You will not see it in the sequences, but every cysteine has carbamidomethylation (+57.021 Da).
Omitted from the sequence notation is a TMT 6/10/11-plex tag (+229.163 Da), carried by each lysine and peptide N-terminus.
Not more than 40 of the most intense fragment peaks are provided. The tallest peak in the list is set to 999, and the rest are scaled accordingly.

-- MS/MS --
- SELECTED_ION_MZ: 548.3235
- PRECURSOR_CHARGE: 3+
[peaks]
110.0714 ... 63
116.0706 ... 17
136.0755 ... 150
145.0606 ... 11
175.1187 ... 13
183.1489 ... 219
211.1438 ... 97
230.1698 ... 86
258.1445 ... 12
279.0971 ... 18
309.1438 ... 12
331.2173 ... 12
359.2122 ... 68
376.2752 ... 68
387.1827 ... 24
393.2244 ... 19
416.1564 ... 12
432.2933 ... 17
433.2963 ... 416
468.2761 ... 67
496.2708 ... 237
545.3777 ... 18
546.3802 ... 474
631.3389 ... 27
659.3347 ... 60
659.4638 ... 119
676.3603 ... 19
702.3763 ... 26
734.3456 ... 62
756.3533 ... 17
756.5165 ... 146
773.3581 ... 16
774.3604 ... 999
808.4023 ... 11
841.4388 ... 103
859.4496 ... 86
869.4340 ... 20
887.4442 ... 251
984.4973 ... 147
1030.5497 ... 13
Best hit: EHYDLPILGK (0.99)
Chemical formula: C71[13C]8H125N15[15N]2O20 | Precursor error: -0.6 ppm | Cleavages seen: 9 of 9 | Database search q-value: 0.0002 | Order not fixed by the main ion series: none
Fragment assignments:
ion	m/z
y1	376.2752
y2	433.2963
y3	546.3802
y4	659.4638
y5	756.5165
b1	359.2122
b2	496.2708
b3	659.3347
b4	774.3604
b5	887.4442
b6	984.4973
b4-H2O	756.3533
b5-H2O	869.4340
a1	331.2173
a2	468.2761
a3	631.3389
a5	859.4496
internal-LP-CO	183.1489
internal-LP	211.1438
internal-YD	279.0971
internal-HYD	416.1564
immonium H	110.0714
immonium Y	136.0755
cleaved tag	230.1698

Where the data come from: Taxonomy: Staphylococcus aureus. The digestion used trypsin. Recorded on Q Exactive.